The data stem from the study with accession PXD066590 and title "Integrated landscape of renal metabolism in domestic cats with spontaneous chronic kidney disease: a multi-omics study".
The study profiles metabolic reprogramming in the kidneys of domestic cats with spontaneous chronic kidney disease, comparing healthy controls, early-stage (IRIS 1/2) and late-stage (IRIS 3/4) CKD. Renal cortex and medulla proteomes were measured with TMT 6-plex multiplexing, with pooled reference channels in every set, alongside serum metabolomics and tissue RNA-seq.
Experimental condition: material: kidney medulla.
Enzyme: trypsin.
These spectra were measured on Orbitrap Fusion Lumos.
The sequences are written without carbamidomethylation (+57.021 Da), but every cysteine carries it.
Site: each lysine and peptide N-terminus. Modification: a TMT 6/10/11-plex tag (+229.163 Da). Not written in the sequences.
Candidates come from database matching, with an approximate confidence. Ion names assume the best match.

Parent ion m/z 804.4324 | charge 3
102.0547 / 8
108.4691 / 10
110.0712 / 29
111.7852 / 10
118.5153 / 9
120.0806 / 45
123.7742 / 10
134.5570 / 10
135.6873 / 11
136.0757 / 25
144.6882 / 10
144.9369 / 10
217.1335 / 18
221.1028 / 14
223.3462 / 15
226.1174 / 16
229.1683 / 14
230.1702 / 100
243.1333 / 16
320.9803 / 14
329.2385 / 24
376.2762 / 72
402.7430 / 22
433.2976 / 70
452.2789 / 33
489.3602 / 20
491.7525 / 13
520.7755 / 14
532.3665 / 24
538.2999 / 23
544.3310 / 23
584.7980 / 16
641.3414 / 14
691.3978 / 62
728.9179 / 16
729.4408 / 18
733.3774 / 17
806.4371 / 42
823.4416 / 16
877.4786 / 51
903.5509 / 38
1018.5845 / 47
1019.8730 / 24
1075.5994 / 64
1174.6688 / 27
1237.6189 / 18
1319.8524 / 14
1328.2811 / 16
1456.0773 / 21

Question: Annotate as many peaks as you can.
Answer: 376.2762 y1, 433.2976 y2, 532.3665 y3, 806.4371 y5, 877.4786 y6, 1237.6189 y9, 329.2385 b1, 544.3310 b3, 691.3978 b4, 903.5509 b6, 1018.5845 b7, 1075.5994 b8, 1174.6688 b9, 120.0806 immonium F, 230.1702 cleaved tag

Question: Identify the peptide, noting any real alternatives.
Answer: VSQFLVDGVCTVANCVGK
Match confidence: 99%